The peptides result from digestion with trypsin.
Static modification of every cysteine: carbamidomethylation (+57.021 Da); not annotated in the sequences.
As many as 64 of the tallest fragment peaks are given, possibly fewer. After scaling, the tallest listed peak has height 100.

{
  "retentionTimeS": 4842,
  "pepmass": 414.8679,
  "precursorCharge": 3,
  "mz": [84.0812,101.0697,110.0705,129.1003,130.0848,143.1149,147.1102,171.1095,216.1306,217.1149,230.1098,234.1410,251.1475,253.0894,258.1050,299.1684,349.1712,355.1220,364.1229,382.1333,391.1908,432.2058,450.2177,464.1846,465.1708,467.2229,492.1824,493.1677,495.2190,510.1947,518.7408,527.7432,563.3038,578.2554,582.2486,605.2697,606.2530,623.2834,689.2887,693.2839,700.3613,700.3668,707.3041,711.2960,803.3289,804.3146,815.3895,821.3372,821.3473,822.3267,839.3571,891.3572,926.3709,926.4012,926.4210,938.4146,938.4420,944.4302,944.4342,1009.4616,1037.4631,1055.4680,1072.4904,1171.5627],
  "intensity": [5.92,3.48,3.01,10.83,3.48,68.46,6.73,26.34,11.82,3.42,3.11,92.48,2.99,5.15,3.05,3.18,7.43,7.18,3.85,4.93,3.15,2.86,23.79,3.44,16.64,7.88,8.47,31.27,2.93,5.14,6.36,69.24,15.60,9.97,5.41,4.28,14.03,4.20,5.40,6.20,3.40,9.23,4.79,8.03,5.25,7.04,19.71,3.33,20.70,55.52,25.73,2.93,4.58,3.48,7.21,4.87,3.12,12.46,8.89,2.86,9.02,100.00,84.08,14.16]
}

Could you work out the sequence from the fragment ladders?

In neutral form, the 3+ precursor at m/z 414.8679 has a mass of 1241.582 Da.

y-ion series, C-terminus onward, starting at 19.018 (water plus a proton):
y1 147.1102: +128.0924 = K
y2 234.1410: +87.0308 = S
y3 349.1712: +115.0302 = D
y4 450.2177: +101.0465 = T
y5 563.3038: +113.0861 = L/I
y6 700.3613: +137.0575 = H
y7 815.3895: +115.0282 = D
y8 944.4302: +129.0407 = E
y9 1072.4904: +128.0602 = Q
y10 1171.5627: +99.0723 = V
Last y ion to MH+: 71.03 = A

From the N-terminus, the b series, with one proton (1.007) as its origin:
b2 171.1095: +170.1022 = a gap that fits A + V, or G + L/I (order open)
b3 299.1684: +128.0589 = Q
b ion 1009.4616: +710.2932 = residues not identified by this step
Subtracting water and the last b ion from MH+: 215.12 = a gap that fits K + S (order open)

The matched peptide is AVQEDHITDSK, calculated mass 1241.589 Da. The mass differences alone cannot distinguish L from I.

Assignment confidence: confident, 99%
Peak labels:
84.0812  K-17 immonium
101.0697  Q immonium
110.0705  H immonium
129.1003  y1-18
130.0848  y1-17
147.1102  y1
171.1095  b2
216.1306  y2-18
217.1149  y2-17
234.1410  y2
251.1475  int(HI)
299.1684  b3
349.1712  y3
364.1229  int(EDH-18)
382.1333  int(EDH)
391.1908  y10^3
432.2058  y4-18
450.2177  y4
467.2229  int(DHIT)
495.2190  int(EDHI)
510.1947  int(QEDH)
527.7432  y9-18^2
563.3038  y5
700.3613  y6
815.3895  y7
926.4210  y8-18
944.4302  y8
1009.4616  b9
1055.4680  y9-17
1072.4904  y9
1171.5627  y10